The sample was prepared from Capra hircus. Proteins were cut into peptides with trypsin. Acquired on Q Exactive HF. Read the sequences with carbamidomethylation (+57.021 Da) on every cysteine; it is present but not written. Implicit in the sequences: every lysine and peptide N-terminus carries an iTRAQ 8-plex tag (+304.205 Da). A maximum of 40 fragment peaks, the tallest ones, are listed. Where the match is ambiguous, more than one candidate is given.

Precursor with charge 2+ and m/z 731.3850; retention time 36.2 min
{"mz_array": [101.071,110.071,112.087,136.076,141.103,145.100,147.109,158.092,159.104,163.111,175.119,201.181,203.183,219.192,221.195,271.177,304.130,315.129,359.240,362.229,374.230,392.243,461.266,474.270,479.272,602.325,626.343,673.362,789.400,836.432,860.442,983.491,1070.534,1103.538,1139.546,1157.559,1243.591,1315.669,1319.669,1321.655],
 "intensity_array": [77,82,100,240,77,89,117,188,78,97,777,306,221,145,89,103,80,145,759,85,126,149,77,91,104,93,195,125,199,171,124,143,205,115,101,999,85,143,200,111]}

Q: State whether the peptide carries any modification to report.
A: No modification to report.

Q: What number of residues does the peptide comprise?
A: The peptide is 10 residues long.

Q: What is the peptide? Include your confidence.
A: SSFYAQDALR
Certainty: firm, 99%

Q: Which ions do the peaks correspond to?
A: y1 175.119, y3 359.240, y4 474.270, y5 602.325, y6 673.362, y7 836.432, y8 983.491, y9 1070.534, b1 392.243, b2 479.272, b3 626.343, b4 789.400, b5 860.442, b7 1103.538, y1-17 158.092, y2-17 271.177, b2-18 461.266, b8-17 1157.559, internal AQD 315.129, immonium Q 101.071, immonium R-17 112.087, immonium Y 136.076

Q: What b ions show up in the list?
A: b1, b2, b3, b4, b5 and b7.